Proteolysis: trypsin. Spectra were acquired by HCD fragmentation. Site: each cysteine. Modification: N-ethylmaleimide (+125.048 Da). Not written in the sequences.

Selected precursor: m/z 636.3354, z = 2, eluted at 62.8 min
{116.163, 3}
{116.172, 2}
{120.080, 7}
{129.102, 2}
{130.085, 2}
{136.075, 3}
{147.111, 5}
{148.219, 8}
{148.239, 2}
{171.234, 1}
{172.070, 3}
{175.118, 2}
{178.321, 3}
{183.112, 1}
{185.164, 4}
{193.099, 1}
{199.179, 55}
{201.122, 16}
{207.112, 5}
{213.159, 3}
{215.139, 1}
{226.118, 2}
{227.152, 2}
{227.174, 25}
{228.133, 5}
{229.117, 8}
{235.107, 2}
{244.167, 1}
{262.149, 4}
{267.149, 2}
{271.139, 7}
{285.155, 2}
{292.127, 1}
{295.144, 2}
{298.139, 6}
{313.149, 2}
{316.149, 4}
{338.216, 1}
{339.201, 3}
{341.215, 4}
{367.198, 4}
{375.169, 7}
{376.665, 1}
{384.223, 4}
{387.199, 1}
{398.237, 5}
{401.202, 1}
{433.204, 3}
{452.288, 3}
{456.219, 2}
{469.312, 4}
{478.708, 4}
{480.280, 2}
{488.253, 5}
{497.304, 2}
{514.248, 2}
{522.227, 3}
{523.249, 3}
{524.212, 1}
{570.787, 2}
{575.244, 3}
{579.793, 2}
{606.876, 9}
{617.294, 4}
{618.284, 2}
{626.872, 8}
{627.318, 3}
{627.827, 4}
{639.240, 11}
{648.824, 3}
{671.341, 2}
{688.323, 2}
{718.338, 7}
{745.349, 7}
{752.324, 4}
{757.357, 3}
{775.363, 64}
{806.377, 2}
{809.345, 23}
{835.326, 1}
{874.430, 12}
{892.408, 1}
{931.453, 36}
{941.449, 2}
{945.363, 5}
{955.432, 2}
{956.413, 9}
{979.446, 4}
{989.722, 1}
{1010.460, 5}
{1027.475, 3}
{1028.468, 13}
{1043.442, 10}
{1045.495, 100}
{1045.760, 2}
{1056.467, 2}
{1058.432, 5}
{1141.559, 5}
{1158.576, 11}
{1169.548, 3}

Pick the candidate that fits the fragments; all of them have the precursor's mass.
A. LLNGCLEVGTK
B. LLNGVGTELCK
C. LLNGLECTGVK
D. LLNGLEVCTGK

Answer: B, LLNGVGTELCK. b and y ions with a match: 11 for A, 16 for B, 10 for C and 10 for D.

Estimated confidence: 0.99
Fragment matches:
* 129.102 = y1-H2O
* 130.085 = y1-NH3
* 147.111 = y1
* 172.070 = int NG
* 199.179 = a2
* 227.174 = b2
* 228.133 = int LN
* 271.139 = int NGV
* 285.155 = int LNG
* 341.215 = b3
* 375.169 = y2
* 384.223 = int LNGV
* 398.237 = b4
* 401.202 = int GTEL
* 469.312 = a5
* 480.280 = b5-NH3
* 488.253 = y3
* 497.304 = b5
* 514.248 = y9-H2O++
* 523.249 = y9++
* 570.787 = y10-H2O++
* 579.793 = y10++
* 617.294 = y4
* 627.827 = precursor-NH3++
* 718.338 = y5
* 757.357 = y6-H2O
* 775.363 = y6
* 874.430 = y7
* 931.453 = y8
* 1027.475 = y9-H2O
* 1028.468 = y9-NH3
* 1045.495 = y9
* 1141.559 = y10-NH3
* 1158.576 = y10
Apparently also in the isolation window: DLSFGIDM[Oxidation]DSR (2+, m/z 636.28): y1 175.118, b2 229.117, y2 262.149, b3 316.149, y4 524.212, y5 639.240, y6 752.324, y7 809.345, y8 956.413, y9 1043.442